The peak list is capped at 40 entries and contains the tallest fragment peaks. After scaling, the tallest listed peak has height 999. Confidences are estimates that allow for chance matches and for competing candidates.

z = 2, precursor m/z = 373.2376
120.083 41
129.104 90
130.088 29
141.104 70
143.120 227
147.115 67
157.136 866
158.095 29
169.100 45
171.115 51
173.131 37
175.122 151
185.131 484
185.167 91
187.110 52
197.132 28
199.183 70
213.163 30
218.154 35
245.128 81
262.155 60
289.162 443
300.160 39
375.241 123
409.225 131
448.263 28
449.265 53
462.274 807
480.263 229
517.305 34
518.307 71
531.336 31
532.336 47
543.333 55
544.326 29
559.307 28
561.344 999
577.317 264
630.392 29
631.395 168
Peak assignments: [(175.122, "y1"), (262.155, "y2"), (375.241, "y3"), (462.274, "y4"), (561.344, "y5"), (185.131, "b2"), (158.095, "y1-NH3"), (245.128, "y2-NH3"), (543.333, "y5-H2O"), (157.136, "a2"), (169.100, "internal VS-H2O"), (185.167, "internal LV-CO"), (187.110, "internal VS"), (213.163, "internal LV")]
Candidate: ALVSISR (near certain, 99%)
Error: +15.1 ppm
Intensity explained: 62%
Cleavages seen: 5 of 6
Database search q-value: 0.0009
From protein: ABC transporter permease (BTBSAS_50134, A0A1D2LMK8)
Species: Brochothrix thermosphacta
Order not shown by the fragments: A1-L2

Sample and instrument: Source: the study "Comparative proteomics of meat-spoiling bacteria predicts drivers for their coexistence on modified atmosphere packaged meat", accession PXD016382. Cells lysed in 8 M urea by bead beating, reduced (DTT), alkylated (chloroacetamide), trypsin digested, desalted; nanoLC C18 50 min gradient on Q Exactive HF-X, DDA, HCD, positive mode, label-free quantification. Sample conditions: material: bacterial cells; medium: meat simulation medium; time: exponential growth phase. Enzymatic digestion was performed using trypsin. The spectra come from Q Exactive HF-X, and fragmentation was by HCD.